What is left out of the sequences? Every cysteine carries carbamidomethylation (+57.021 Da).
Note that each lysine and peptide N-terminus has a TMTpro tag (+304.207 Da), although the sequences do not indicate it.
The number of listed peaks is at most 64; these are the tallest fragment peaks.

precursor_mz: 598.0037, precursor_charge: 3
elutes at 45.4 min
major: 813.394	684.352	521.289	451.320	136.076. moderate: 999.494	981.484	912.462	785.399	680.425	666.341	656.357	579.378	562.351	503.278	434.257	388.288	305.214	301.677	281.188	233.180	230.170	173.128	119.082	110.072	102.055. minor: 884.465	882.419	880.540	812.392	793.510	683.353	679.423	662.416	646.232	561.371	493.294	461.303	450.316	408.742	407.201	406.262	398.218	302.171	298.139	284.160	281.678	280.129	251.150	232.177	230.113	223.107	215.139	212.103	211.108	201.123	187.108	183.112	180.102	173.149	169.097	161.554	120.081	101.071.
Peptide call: ESYEVSLTQK (prob. 99%)
Modified residues: only the fixed ones
Calculated monoisotopic mass: 1790.9911 Da
Precursor mass error: -1.0 ppm
Backbone bonds with an ion: 9 of 9
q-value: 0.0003
Protein match: OCIA domain-containing protein 1 (OCIAD1, Q9NX40)
Residues the ladder does not order: none
Ion assignments: 101.071 (immonium Q), 102.055 (immonium E), 136.076 (immonium Y), 169.097 (internal-VS-H2O), 173.128 (internal-SL-CO), 183.112 (internal-SL-H2O), 187.108 (internal-VS), 201.123 (internal-SL), 212.103 (internal-TQ-H2O), 215.139 (internal-LT), 230.113 (internal-TQ), 281.678 (y2-NH3++), 284.160 (internal-SLT-H2O), 302.171 (internal-SLT), 305.214 (tag ion), 406.262 (a1), 434.257 (b1), 451.320 (y1), 493.294 (a2), 503.278 (b2-H2O), 521.289 (b2), 561.371 (y2-H2O), 562.351 (y2-NH3), 579.378 (y2), 656.357 (a3), 662.416 (y3-H2O), 666.341 (b3-H2O), 680.425 (y3), 684.352 (b3), 785.399 (a4), 793.510 (y4), 813.394 (b4), 880.540 (y5), 884.465 (a5), 912.462 (b5), 981.484 (b6-H2O), 999.494 (b6)

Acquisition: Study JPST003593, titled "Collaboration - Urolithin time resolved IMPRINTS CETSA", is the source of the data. The sample was obtained from Homo sapiens. Time-resolved IMPRINTS-CETSA was used to profile changes in protein thermal stability and abundance in HEK293 cells treated with urolithin. Cells from three biological replicates treated with DMSO or urolithin for 30 min, 2 h, 6 h and 12 h were heated and multiplexed with TMT16 labels, and each multiplex was fractionated before LC-MS. Conditions of this sample: strain: HEK293; material: cells; fraction: 8. Peptides were produced with trypsin as the protease. Setup: Q Exactive, HCD.